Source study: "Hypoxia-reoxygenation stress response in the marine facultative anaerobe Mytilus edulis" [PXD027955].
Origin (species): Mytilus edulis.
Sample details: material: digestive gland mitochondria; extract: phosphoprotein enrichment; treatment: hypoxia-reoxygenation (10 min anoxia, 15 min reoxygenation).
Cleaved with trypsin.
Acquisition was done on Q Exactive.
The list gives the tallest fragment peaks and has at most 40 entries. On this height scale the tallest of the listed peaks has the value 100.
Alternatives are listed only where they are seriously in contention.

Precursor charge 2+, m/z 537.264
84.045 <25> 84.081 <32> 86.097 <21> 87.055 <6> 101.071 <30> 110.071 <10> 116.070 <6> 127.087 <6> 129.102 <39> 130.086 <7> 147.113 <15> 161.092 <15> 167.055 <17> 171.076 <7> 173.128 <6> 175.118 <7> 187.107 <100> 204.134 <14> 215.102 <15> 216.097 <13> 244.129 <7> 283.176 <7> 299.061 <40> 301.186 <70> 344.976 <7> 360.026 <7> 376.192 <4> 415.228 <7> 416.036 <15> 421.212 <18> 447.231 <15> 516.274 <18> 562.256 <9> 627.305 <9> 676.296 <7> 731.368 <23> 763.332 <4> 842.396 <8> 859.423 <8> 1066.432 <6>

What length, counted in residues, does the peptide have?
10 residues in total.

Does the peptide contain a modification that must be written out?
No, none.

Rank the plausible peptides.
DVQSQTNPGK
Probability correct: 99%

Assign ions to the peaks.
* 84.045 = Imm-Q-NH3
* 84.081 = Imm-K-NH3
* 87.055 = Imm-N
* 101.071 = Imm-Q
* 129.102 = y1-H2O
* 130.086 = y1-NH3
* 147.113 = y1
* 187.107 = a2
* 204.134 = y2
* 215.102 = b2
* 216.097 = int. QS
* 283.176 = y3-H2O
* 301.186 = y3
* 415.228 = y4
* 421.212 = y8-H2O²⁺
* 516.274 = y5
* 627.305 = y6-NH3
* 731.368 = y7
* 842.396 = y8-NH3
* 859.423 = y8
Apparently also in the isolation window: TSIDKSDTSNDANSR [z=3] - y1 175.118, y3 376.192, y4 447.231, y5 562.256, y6 676.296, y7 763.332, y10 1066.432